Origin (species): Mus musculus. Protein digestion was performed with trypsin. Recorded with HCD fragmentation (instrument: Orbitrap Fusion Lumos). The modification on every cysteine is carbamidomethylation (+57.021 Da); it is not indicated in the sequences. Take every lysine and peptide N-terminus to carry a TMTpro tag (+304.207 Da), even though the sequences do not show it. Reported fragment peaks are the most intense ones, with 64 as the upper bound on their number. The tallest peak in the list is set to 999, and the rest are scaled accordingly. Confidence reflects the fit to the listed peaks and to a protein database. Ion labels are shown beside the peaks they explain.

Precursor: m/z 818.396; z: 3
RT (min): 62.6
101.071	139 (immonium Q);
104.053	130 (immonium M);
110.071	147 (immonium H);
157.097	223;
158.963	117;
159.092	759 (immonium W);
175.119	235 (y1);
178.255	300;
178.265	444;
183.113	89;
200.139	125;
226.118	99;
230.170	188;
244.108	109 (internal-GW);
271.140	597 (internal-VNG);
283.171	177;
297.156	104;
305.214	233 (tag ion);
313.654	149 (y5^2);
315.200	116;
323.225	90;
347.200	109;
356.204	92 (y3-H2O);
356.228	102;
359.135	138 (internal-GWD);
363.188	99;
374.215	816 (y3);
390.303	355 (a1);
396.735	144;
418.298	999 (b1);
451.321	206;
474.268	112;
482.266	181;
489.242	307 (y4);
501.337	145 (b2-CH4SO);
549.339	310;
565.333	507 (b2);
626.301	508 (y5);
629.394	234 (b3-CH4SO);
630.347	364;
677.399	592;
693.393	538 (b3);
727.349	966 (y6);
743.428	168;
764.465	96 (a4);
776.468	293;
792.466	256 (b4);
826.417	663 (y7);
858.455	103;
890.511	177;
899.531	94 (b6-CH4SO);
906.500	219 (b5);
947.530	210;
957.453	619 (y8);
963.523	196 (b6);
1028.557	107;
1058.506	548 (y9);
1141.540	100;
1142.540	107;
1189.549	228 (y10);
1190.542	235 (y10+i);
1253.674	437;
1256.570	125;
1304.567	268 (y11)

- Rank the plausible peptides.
  IM[+15.9949]QVNGWDMTMVTHDQAR
Probability correct: 99%
Next best: none in contention

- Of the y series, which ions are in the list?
  y1, y3, y4, y5, y6, y7, y8, y9, y10 and y11.

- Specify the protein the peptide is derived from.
  Tax1-binding protein 3 (Tax1bp3, Q9DBG9), residues 77 to 94.

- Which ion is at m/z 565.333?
  The peak at m/z 565.333 is b2: the first 2 residues (IM), charge 1+.